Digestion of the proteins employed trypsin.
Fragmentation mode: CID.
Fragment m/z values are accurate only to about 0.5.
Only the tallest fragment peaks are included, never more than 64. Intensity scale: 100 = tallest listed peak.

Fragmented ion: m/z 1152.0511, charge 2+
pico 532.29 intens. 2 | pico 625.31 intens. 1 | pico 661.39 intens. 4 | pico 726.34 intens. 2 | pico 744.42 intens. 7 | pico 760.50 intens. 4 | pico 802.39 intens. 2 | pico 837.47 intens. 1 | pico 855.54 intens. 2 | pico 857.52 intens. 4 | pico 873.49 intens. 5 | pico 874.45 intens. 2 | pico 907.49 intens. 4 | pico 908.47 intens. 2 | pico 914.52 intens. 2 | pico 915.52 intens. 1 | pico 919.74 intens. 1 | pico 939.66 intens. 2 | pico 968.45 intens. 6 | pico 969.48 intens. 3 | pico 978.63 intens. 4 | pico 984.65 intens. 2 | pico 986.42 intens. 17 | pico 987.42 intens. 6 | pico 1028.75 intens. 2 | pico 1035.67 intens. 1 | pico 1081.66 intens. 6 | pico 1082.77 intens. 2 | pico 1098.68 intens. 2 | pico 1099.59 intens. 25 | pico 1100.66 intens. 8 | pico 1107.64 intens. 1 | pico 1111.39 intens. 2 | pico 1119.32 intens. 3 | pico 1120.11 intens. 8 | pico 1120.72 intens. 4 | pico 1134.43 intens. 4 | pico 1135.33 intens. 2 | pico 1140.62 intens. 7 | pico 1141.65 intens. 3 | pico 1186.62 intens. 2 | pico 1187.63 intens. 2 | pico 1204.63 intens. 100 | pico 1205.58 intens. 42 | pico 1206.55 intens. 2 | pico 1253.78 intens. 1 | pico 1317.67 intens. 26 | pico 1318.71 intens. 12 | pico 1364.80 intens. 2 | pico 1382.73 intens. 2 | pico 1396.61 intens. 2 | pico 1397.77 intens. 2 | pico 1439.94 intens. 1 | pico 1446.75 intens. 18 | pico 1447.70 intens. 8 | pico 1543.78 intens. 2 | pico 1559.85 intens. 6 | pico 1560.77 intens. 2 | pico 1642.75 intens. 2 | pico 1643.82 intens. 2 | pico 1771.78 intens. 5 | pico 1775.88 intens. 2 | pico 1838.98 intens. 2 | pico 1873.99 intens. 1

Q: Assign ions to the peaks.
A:
y4: 532.29
y5: 661.39
y6: 760.50
y7: 907.49
y8: 978.63
y10: 1204.63
y11: 1317.67
y12: 1446.75
y13: 1559.85
y15: 1775.88
b7: 744.42
b8: 857.52
b9: 986.42
b10: 1099.59
b14: 1543.78
b15: 1642.75
b16: 1771.78
y10-H2O: 1186.62
b9-H2O: 968.45
b10-H2O: 1081.66
y7 iso1: 908.47
b9 iso1: 987.42
b10-H2O iso1: 1082.77
b10 iso1: 1100.66
y10 iso1: 1205.58
y11 iso1: 1318.71
y12 iso1: 1447.70
y13 iso1: 1560.77
b15 iso1: 1643.82

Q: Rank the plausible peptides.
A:
#1 ALIDDSEIELPEAM(+15.99)VETQQR, 0.90

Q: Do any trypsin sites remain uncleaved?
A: Missed sites: 0.